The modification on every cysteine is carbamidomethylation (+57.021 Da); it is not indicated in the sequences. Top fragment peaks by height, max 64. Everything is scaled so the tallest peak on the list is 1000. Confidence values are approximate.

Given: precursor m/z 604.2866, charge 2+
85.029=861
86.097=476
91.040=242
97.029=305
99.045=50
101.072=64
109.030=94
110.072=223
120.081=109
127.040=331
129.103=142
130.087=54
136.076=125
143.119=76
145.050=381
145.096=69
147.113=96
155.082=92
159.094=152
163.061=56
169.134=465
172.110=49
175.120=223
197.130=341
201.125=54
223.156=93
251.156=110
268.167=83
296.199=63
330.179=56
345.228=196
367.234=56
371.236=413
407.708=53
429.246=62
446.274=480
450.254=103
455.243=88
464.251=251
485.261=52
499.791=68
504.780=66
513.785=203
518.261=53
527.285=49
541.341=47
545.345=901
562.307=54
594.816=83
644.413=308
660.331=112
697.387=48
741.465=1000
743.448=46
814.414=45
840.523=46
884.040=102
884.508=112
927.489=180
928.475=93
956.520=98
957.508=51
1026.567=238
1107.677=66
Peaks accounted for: none made
Shortlist: no confident match

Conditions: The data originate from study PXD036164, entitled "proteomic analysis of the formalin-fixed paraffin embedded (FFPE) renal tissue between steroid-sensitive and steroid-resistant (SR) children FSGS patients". Derived from Homo sapiens. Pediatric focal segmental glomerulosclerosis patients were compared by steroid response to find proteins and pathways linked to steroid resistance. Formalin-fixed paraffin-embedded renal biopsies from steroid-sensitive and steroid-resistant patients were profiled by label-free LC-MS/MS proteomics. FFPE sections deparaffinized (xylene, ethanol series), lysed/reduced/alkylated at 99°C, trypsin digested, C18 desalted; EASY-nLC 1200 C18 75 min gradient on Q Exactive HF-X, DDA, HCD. Recorded for this sample: material: kidney biopsy, formalin-fixed paraffin-embedded; clinical group: focal segmental glomerulosclerosis (children). Digestion of the proteins employed trypsin. Dissociation method: HCD.